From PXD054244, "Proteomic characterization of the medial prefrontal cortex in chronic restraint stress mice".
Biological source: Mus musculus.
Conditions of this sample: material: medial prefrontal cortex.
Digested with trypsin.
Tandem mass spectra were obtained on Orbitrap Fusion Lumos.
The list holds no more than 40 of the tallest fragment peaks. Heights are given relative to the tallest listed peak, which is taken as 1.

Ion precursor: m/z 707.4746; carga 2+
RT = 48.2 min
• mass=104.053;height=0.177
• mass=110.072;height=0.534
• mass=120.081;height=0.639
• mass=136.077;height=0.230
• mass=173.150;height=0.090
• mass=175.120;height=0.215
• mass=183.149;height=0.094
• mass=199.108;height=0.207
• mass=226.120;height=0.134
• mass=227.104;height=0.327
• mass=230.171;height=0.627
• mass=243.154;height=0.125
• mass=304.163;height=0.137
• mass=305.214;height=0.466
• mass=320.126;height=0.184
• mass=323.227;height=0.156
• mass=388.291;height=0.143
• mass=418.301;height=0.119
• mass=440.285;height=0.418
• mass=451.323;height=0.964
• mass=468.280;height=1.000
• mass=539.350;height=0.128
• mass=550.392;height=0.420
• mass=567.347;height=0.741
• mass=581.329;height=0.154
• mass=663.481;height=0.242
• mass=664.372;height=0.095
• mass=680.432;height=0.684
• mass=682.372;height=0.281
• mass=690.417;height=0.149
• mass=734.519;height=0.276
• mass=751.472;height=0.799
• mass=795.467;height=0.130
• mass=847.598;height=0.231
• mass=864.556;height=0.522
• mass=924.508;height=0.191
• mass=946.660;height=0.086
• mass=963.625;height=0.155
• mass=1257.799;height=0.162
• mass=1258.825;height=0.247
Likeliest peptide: (tmtpro)-YVLALVK(tmtpro)
Probability correct: 0.99
Modifications: a TMTpro tag on the N-terminus and a TMTpro tag on K7; Explained intensity: 58%; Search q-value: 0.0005; Source protein: RNA-binding protein 26 (Rbm26, Q6NZN0); Protein positions: 35-41; Observed mass: 1412.935 Da
Explained peaks:
imm. Y	136.077
intact tag	305.214
a1	440.285
y1	451.323
b1	468.280
a2	539.350
y2	550.392
b2	567.347
y3	663.481
b3	680.432
y4	734.519
b4	751.472
y5	847.598
b5	864.556
y6	946.660
b6	963.625